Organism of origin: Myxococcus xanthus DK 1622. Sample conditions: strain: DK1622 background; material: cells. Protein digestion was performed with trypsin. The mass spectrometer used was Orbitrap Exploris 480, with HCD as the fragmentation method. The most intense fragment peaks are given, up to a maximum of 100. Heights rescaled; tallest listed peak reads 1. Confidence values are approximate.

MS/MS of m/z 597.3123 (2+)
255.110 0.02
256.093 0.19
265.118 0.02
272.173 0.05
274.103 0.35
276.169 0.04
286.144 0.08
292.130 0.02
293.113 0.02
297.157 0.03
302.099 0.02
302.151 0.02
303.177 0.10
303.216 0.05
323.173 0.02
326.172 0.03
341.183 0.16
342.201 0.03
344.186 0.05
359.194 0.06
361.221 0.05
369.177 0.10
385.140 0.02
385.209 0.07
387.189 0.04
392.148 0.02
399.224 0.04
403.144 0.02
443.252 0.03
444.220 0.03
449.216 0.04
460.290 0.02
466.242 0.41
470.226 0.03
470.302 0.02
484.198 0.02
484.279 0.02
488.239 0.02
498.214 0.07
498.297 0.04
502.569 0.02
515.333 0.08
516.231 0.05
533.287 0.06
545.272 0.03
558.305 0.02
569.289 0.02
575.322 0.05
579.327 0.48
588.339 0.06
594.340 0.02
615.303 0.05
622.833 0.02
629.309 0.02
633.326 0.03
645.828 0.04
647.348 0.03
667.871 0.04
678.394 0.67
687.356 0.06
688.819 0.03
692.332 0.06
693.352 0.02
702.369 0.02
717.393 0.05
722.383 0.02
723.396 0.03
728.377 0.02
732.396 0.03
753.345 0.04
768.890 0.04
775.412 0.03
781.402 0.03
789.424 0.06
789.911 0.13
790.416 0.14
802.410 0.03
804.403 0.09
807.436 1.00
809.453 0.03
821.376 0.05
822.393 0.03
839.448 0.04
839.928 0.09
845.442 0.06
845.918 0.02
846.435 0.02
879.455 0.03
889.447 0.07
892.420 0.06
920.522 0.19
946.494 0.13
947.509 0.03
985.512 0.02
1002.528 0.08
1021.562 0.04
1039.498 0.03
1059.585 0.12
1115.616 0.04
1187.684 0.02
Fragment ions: 303.177 (y2) | 466.242 (y3) | 579.327 (y4) | 678.394 (y5) | 807.436 (y6) | 920.522 (y7) | 1021.562 (y8) | 274.103 (b3) | 387.189 (b4) | 516.231 (b5) | 615.303 (b6) | 728.377 (b7) | 449.216 (y3-NH3) | 789.424 (y6-H2O) | 790.416 (y6-NH3) | 256.093 (b3-H2O) | 369.177 (b4-H2O) | 359.194 (a4) | 488.239 (a5) | 292.130 (int. YQ) | 342.201 (int. LEV) | 443.252 (int. TLEV)
Match: GDTLEVLYQR (99%)
Theoretical neutral mass: 1192.6088 Da | Bond coverage: 7 of 9 | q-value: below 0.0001 | Species: Myxococcus xanthus
Probably co-isolated: IAAYEELLNQTQDKR, charge 3, m/z 597.98; its peaks: 303.216 (y2) | 647.348 (y5) | 775.412 (y6) | 889.447 (y7) | 1002.528 (y8) | 1115.616 (y9)